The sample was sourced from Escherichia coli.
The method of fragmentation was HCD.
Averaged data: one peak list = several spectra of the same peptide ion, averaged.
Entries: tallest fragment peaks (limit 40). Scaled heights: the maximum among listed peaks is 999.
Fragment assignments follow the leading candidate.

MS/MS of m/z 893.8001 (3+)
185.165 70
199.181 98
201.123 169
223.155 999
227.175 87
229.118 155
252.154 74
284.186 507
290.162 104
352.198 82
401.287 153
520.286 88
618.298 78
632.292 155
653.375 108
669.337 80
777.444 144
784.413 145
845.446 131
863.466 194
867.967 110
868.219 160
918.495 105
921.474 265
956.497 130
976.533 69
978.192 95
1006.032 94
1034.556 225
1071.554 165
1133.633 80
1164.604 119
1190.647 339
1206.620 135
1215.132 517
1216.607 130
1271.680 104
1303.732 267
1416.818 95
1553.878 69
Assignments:
- 199.181: int LL-CO
- 201.123: int DL-CO
- 223.155: a_2
- 227.175: int LL
- 229.118: int DL
- 352.198: b_3
- 401.287: y_3
- 520.286: b_5-H2O
- 632.292: b_12^2
- 653.375: y_5
- 669.337: b_6
- 777.444: y_13^2
- 784.413: y_6
- 863.466: y_15^2
- 921.474: y_7
- 956.497: y_17^2
- 1006.032: y_18^2
- 1034.556: y_8
- 1071.554: y_19^2
- 1133.633: y_9
- 1164.604: y_21^2
- 1190.647: y_10
- 1206.620: y_22-NH3^2
- 1215.132: y_22^2
- 1271.680: y_23^2
- 1303.732: y_11
- 1416.818: y_12
- 1553.878: y_13
Best candidate: HITSVMVADGDHLLGVLHMHDLLR
Confidence in the match: confident
Calculated mass: 2678.3785 Da
Bonds covered: 17 of 23
From protein: Arabinose 5-phosphate isomerase KdsD (kdsD, P45395)
Residues: 301-324
Stretches of unproven order: S4-V5, A8-D9, G10-D11, H20-D21, L22-R24